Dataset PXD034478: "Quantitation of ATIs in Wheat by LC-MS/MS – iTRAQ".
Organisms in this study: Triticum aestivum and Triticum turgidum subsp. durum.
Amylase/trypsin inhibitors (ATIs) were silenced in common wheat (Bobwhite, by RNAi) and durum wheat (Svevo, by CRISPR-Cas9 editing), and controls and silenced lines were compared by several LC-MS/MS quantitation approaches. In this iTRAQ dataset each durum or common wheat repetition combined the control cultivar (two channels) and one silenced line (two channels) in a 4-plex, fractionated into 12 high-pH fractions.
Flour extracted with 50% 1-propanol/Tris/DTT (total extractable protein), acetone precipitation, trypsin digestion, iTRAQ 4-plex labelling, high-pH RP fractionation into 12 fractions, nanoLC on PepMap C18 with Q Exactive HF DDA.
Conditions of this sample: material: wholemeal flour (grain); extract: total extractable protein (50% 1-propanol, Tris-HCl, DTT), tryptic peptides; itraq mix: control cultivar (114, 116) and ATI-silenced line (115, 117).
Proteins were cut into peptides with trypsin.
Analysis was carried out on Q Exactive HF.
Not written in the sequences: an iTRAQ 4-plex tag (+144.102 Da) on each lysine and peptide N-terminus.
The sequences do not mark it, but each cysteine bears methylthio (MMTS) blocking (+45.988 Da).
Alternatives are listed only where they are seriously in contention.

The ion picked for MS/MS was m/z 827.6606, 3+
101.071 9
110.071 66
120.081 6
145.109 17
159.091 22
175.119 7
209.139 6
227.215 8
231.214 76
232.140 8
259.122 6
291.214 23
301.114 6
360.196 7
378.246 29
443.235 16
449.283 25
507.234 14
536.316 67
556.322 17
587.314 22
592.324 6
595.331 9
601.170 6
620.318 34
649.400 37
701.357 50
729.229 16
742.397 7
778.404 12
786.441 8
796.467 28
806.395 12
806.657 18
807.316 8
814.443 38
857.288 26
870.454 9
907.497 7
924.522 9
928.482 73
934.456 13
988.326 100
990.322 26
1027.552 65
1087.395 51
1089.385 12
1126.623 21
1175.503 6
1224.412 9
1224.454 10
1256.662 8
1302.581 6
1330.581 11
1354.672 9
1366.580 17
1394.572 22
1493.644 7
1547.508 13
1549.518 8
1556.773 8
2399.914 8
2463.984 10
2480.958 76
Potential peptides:
1. SQM(+15.99)LWQSSCHVMQQQCCR [secure]
Molecular formula: C94[13C]3H157N30[15N]O29S8
Monoisotopic mass: 2479.9600 Da
Mass error: -0.0 ppm
Matched intensity: 46%
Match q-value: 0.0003
Observed mass: 2479.960 Da
Peak identities: 175.119: y1; 601.170: y4; 729.229: y5; 857.288: y6; 988.326: y7; 1087.395: y8; 1224.454: y9; 1547.508: y12; 232.140: b1; 360.196: b2; 507.234: b3; 620.318: b4; 806.395: b5; 934.456: b6; 1394.572: b10; 1493.644: b11; 443.235: b3-CH4SO; 556.322: b4-CH4SO; 742.397: b5-CH4SO; 870.454: b6-CH4SO; 1330.581: b10-CH4SO; 592.324: a4; 778.404: a5; 1366.580: a10; 2480.958: prec; 101.071: imm Q; 110.071: imm H; 159.091: imm W; 145.109: tag ion